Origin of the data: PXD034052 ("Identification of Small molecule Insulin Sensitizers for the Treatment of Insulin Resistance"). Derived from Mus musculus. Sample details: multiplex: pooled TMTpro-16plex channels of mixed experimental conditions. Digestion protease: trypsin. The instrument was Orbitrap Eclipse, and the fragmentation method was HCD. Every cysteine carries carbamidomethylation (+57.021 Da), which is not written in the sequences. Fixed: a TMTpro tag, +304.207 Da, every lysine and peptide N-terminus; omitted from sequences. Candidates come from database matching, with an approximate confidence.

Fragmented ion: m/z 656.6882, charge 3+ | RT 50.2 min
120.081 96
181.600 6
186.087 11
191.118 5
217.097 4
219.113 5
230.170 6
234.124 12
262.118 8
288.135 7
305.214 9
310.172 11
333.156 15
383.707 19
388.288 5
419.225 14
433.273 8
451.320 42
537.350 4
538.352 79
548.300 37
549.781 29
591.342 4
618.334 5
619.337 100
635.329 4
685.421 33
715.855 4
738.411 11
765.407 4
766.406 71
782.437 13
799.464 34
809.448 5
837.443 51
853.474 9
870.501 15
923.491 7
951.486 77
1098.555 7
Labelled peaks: 120.081 immonium F | 186.087 int AN | 191.118 int AF-CO | 219.113 int AF | 234.124 int NF-CO | 262.118 int NF | 305.214 cleaved tag | 333.156 int FAN | 433.273 b1 | 451.320 y1 | 538.352 y2 | 548.300 b2 | 591.342 a3 | 619.337 b3 | 685.421 y3 | 738.411 a4 | 766.406 b4 | 782.437 y4-NH3 | 799.464 y4 | 809.448 a5 | 837.443 b5 | 853.474 y5-NH3 | 870.501 y5 | 923.491 a6 | 951.486 b6 | 1098.555 b7
Call: QDAFANFANFSK
Posterior probability: 99%
Calculated mass: 1967.0398 Da | Mass error: +1.5 ppm | Intensity explained: 86% | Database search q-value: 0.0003 | From protein: Clathrin interactor 1 (Clint1, Q99KN9) | Location: 620-631 | Neutral mass: 1967.043 Da | Order not fixed by the main ion series: none